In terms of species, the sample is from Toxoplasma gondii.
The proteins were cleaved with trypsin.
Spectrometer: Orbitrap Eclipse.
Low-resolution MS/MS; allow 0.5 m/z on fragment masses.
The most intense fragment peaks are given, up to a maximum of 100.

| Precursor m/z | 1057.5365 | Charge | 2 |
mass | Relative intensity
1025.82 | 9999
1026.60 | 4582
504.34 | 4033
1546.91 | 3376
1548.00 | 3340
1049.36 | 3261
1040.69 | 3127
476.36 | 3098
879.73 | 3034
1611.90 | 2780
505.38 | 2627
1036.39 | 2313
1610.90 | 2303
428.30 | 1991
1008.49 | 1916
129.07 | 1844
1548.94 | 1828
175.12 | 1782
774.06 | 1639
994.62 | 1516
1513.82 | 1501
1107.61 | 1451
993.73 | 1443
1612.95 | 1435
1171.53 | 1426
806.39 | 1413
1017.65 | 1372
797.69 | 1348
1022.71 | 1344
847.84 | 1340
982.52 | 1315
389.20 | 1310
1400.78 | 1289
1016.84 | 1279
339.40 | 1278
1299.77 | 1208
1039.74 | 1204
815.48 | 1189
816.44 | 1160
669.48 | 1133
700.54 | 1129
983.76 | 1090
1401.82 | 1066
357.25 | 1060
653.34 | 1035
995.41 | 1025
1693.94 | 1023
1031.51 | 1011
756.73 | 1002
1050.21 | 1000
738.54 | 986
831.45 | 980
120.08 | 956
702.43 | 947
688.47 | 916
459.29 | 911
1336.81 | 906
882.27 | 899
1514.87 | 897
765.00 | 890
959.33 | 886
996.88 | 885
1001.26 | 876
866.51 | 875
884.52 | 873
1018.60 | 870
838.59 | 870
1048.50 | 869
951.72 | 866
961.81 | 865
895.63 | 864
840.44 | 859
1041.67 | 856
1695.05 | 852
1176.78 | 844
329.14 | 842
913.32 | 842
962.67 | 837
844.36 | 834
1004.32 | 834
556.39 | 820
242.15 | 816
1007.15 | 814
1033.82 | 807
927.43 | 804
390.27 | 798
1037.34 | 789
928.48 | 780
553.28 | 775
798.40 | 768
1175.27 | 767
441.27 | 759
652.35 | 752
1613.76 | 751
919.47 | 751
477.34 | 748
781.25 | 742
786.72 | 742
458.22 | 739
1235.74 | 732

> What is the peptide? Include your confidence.
1. KLDFPLTQLYEM(ox)DNSKR - secure, 99%

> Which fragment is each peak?
120.08 [immonium F], 175.12 [y1], 242.15 [b2], 329.14 [a3], 339.40 [b3-18], 357.25 [b3], 476.36 [a4], 504.34 [y4 or b4], 798.40 [b7-17], 815.48 [b7], 879.73 [y14^2], 895.63 [y7], 993.73 [y16^2], 1048.50 [precursor-18^2], 1171.53 [y9], 1299.77 [y10], 1400.78 [y11], 1401.82 [y11+i], 1513.82 [y12], 1514.87 [y12+i], 1610.90 [y13 or b13]

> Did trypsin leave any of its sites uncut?
Cleavage did not occur after K1 and K16; the total is 2.

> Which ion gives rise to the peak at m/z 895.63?
At m/z 895.63 the ion is y7, which denotes the last 7 residues (EMDNSKR), charge 1+.

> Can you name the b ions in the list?
b2, b3 and b7.